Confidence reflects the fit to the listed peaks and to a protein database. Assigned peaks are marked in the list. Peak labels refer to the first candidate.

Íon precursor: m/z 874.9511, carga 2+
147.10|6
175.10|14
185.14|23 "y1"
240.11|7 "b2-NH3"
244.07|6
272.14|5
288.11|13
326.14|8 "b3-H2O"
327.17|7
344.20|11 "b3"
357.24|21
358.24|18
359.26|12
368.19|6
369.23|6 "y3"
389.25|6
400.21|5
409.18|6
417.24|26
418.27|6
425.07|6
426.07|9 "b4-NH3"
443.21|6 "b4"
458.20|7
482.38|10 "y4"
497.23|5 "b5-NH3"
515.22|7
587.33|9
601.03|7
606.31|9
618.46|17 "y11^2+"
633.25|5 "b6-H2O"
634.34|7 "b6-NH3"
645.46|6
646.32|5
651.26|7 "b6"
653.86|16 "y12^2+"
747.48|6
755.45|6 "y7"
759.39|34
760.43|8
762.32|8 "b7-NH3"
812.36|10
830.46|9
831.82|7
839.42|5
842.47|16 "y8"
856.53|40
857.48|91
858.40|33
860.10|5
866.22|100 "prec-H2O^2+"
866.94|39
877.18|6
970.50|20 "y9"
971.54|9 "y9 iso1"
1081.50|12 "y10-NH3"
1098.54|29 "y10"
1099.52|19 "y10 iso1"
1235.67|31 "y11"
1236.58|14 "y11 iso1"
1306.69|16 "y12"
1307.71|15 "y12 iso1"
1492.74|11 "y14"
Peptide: QQSVAHQQSGSELALR[Label:13C(6)15N(4)] (0.99)
Mods: a heavy SILAC label on R16
Formula: C65[13C]6H119N21[15N]4O26
Calculated monoisotopic mass: 1747.8841 Da
Backbone bonds with an ion: 11 of 15
Protein: Kinesin-like protein KIF20A (KIF20A, O95235)
Measured neutral mass: 1747.888 Da
Residues whose order the peaks leave open: G10-E12, A14-L15

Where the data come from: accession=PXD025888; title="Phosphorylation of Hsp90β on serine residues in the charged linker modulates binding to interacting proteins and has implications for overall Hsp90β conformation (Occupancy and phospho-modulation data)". Sample: Homo sapiens. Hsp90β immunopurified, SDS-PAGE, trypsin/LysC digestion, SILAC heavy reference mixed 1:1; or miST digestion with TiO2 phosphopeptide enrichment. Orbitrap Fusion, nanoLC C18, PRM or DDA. Acquired on Orbitrap Fusion. Fragments were measured at unit resolution, so match them within 0.5 m/z.